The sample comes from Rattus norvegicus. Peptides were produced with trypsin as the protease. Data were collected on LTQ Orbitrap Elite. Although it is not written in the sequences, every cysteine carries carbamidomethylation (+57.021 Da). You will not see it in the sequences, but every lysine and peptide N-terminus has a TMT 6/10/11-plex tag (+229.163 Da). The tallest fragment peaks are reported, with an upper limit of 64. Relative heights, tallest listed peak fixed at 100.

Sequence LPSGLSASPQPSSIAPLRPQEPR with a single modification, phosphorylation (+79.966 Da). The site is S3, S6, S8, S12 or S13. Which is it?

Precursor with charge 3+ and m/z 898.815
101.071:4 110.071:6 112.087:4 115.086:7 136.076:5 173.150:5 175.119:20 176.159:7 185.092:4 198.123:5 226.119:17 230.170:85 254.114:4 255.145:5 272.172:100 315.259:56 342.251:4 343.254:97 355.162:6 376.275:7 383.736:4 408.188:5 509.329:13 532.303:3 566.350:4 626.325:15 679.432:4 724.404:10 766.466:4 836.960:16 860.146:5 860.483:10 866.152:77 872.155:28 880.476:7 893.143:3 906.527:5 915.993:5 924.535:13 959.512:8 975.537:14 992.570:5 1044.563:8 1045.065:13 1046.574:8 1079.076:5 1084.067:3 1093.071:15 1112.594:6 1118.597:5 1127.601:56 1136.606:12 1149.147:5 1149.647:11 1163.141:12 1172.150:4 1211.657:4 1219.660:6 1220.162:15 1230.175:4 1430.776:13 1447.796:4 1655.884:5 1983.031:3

ion(s): y18^2 at 959.512 and y20^2 at 1044.563 | fits: S3 | does not fit: S6. The ions y16^2 at 880.476, y18^2 at 959.512 and y20^2 at 1044.563 fit S3 and not S8. When tested against y13^2 at 724.404, y15^2 at 836.960 and y18^2 at 959.512, the placement at S3 holds and the placement at S12 does not. S3 is the site: LPS[+79.9663]GLSASPQPSSIAPLRPQEPR.

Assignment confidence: 0.99
Peak labels: 175.119 = y1 | 272.172 = y2 | 626.325 = y5 | 992.570 = y8 | 532.303 = y9^2 | 1447.796 = y13 | 724.404 = y13^2 | 836.960 = y15^2 | 880.476 = y16^2 | 915.993 = y17^2 | 959.512 = y18^2 | 1044.563 = y20^2 | 343.254 = b1 | 255.145 = y2-17 | 975.537 = y8-17 | 1046.574 = y9-17 | 1430.776 = y13-17 | 1655.884 = y15-17 | 1079.076 = y21-98^2 | 1127.601 = y22-98^2 | 509.329 = b3-98 | 566.350 = b4-98 | 679.432 = b5-98 | 766.466 = b6-98 | 924.535 = b8-98 | 1149.647 = b10-98 | 1163.141 = b21-98^2 | 1211.657 = b22-98^2 | 315.259 = a1 | 866.152 = prec-98^3 | 893.143 = prec-17^3 | 185.092 = int SP | 198.123 = int PQ-28 | 226.119 = int PQ | 355.162 = int PQE | 101.071 = Q immonium | 112.087 = R-17 immonium | 230.170 = whole tag | 1045.065 = y20^2+i